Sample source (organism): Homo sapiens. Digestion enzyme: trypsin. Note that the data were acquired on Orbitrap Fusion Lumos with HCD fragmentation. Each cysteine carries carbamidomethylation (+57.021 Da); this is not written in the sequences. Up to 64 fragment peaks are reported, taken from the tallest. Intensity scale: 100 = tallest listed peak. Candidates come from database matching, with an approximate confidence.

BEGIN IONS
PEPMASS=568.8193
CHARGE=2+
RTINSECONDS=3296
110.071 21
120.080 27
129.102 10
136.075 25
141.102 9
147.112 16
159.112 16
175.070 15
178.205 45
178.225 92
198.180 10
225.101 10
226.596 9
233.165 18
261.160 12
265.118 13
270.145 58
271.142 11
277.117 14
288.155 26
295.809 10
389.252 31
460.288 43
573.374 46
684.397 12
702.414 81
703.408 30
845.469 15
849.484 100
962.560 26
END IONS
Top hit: SSLFELAK(+114.04)K
How sure: 98%
Modifications: a diglycine remnant of ubiquitin on K8 | Formula: C51H85N13O16 | Bond coverage: 7 of 8 | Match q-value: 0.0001 | Taxon: Homo sapiens | Observed mass: 1135.624 Da | Residues the ladder does not order: none
Peak identities: 120.080 = imm(F), 129.102 = y1-18, 147.112 = y1, 175.070 = b2, 233.165 = LF-28 internal, 261.160 = LF internal, 270.145 = b3-18, 277.117 = FE internal, 288.155 = b3, 389.252 = y2, 460.288 = y3, 573.374 = y4, 684.397 = y5-18, 702.414 = y5, 849.484 = y6, 962.560 = y7